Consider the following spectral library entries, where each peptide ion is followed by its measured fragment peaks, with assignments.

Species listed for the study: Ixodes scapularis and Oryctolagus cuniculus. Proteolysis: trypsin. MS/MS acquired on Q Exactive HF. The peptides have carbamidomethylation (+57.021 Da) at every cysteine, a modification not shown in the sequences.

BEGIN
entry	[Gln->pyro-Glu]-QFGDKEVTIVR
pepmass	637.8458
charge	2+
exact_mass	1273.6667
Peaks
102.06; 5 = Imm-E / 103.04; 8 / 104.07; 7 / 110.07; 13 / 120.08; 25 = Imm-F / 122.08; 48 / 127.09; 7 / 129.10; 100
130.05; 6 / 130.09; 5 / 136.08; 27 / 147.08; 7 / 147.11; 8 / 158.09; 7 = y1-NH3 / 159.08; 6 / 159.09; 12
173.13; 6 = int VT-CO / 175.12; 54 = y1 / 183.15; 8 / 195.09; 5 / 201.12; 8 = int VT / 211.15; 13 / 226.12; 19 / 231.12; 13 = a2
239.12; 7 / 244.13; 6 = int DK / 256.13; 10 / 257.16; 10 = y2-NH3 / 259.11; 12 = b2 / 273.12; 18 / 274.19; 17 = y2 / 279.14; 7
283.14; 17 / 292.13; 11 / 308.09; 5 / 385.15; 6 / 387.27; 12 = y3 / 414.26; 6 = y7-NH3++ / 422.77; 24 = y7++ / 426.20; 5
488.32; 56 = y4 / 492.30; 8 / 508.80; 8 = y9++ / 541.25; 7 = b5-H2O / 547.29; 5 / 559.35; 20 / 587.39; 75 = y5 / 621.34; 9
628.84; 19 = prec-H2O++ / 630.34; 9 / 639.65; 11 / 670.29; 18 = b6-H2O / 688.30; 20 = b6 / 698.43; 11 = y6-H2O / 716.44; 82 = y6 / 720.41; 6
771.89; 7 / 787.37; 9 = b7 / 822.41; 11 / 844.53; 12 = y7 / 849.45; 5 / 855.41; 7 / 953.45; 7 / 964.48; 7
END
Reliability: 0.99

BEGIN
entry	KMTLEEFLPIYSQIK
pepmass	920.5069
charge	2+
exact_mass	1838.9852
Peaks
129.10; 32 = y1-H2O / 130.09; 5 = y1-NH3 / 136.08; 11 = Imm-Y / 147.11; 7 = y1 / 167.12; 5 / 183.15; 7 = int LP-CO / 187.15; 6 = int TL-CO / 195.11; 4
211.15; 6 = int LP / 215.14; 5 = int TL / 216.10; 6 = int SQ / 243.14; 4 / 260.14; 10 = b2 / 260.20; 11 = y2 / 328.17; 6 / 344.19; 4
361.19; 6 = b3 / 370.25; 4 = y3-H2O / 371.23; 6 = y3-NH3 / 374.21; 7 = int PIY / 379.16; 5 = int YSQ / 388.26; 4 = y3 / 406.15; 6 / 443.23; 4
473.23; 5 = int TLEE / 474.28; 7 = b4 / 475.29; 25 = y4 / 478.27; 4 / 571.29; 5 / 589.30; 14 = int PIYSQ / 602.28; 4 / 603.32; 8 = b5
620.29; 4 / 638.36; 21 = y5 / 702.39; 13 = int PIYSQI / 714.36; 4 = b6-H2O / 715.37; 5 / 732.36; 8 = b6 / 798.43; 7 / 831.48; 4
848.49; 100 = y7 / 861.43; 4 = b7-H2O / 879.43; 13 = b7 / 911.50; 7 = prec-H2O++ / 912.00; 8 = prec-H2O++ 13C / 961.58; 29 = y8 / 964.52; 5 = a8 / 974.50; 6 = b8-H2O
976.60; 11 / 992.52; 39 = b8 / 1003.53; 4 / 1091.59; 4 / 1108.65; 24 = y9 / 1202.65; 17 = b10 / 1237.69; 25 = y10 / 1348.74; 5
1365.74; 7 / 1366.74; 27 = y11 / 1479.82; 9 = y12 / 1481.80; 4 / 1580.86; 20 = y13 / 1581.86; 21 = y13 13C / 1711.91; 6 = y14 / 1712.89; 7
END
Reliability: 0.99